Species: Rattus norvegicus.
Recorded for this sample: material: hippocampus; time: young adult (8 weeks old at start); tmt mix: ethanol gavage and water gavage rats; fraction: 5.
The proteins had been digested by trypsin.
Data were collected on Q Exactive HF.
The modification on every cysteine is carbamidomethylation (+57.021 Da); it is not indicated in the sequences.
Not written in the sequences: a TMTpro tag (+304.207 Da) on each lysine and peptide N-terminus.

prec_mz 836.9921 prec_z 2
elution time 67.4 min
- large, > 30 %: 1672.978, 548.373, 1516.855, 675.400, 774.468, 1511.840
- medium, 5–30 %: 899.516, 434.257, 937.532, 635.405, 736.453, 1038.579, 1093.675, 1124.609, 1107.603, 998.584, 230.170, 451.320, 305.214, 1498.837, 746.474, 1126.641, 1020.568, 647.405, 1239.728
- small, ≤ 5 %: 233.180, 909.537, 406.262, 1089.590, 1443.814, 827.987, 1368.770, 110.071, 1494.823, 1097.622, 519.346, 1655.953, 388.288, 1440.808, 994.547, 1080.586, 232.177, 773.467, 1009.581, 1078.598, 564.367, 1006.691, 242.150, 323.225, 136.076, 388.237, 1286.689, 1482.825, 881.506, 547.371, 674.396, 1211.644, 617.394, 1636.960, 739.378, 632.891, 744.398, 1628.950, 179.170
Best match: ELQVYTSPK 0.99
Modifications: only the fixed ones | Formula: C64[13C]14H127N13[15N]4O22 | Bond coverage: 8 of 8 | Protein match: Vascular cell adhesion protein 1 (Vcam1, P29534) | Location: 216-224 | Taxon: Rattus norvegicus | Stretches of unproven order: none
Peak labels:
m/z 136.076: Y immonium
m/z 242.150: int. LQ
m/z 305.214: cleaved tag
m/z 406.262: a1
m/z 434.257: b1
m/z 451.320: y1
m/z 519.346: a2
m/z 548.373: y2
m/z 617.394: y3-H2O
m/z 635.405: y3
m/z 647.405: a3
m/z 675.400: b3
m/z 736.453: y4
m/z 746.474: a4
m/z 774.468: b4
m/z 827.987: parent-H2O(2+)
m/z 881.506: y5-H2O
m/z 899.516: y5
m/z 909.537: a5
m/z 937.532: b5
m/z 998.584: y6
m/z 1020.568: b6-H2O
m/z 1038.579: b6
m/z 1107.603: b7-H2O
m/z 1126.641: y7
m/z 1239.728: y8
m/z 1672.978: parent